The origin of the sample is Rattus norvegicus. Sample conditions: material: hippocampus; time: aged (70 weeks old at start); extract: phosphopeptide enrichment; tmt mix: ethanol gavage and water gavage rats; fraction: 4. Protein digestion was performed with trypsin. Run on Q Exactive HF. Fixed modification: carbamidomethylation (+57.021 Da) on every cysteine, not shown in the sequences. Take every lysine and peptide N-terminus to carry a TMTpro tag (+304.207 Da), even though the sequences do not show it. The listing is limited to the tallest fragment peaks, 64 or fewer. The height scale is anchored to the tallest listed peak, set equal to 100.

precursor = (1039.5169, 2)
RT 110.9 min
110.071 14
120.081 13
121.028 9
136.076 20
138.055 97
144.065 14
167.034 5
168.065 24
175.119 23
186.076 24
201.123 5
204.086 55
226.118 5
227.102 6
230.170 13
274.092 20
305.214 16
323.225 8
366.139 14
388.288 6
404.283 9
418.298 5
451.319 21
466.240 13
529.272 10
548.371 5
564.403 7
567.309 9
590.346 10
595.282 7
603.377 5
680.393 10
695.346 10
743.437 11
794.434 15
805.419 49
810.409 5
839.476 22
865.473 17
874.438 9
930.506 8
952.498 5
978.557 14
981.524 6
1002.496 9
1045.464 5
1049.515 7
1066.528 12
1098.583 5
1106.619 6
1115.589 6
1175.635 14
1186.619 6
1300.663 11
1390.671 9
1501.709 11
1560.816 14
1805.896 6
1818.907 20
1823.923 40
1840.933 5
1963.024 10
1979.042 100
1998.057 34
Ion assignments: y1 +R 175.12 | y3 +YQ 466.24 | y4 +E 595.28 | y6 +PI 805.42 | b2 +DF 567.31 | b3 +L 680.39 | b4 +N 794.43 | b5 +A 865.47 | b6 +L 978.56 | b7 +Q 1106.62 | y7-H3PO4 874.44 | y8-H3PO4 1002.50 | y9-H3PO4 1115.59 | y10-H3PO4 1186.62 | y11-H3PO4 1300.66 | y13-H3PO4 1560.82 | b8-H3PO4 1175.64 | Imm-F 120.08 | Imm-Y 136.08 | cleaved tag 305.21
Matches:
1) DFLNALQS[+79.9663]PIEYQR [99%]
PTMs: phosphorylation on S8
Elemental formula: C84[13C]7H142N21[15N]2O30P
Matched intensity: 28%
Bonds covered: 10 of 13
Measured neutral mass: 2077.019 Da
Residues whose order the peaks leave open: D1-F2, P9-I10, Y12-Q13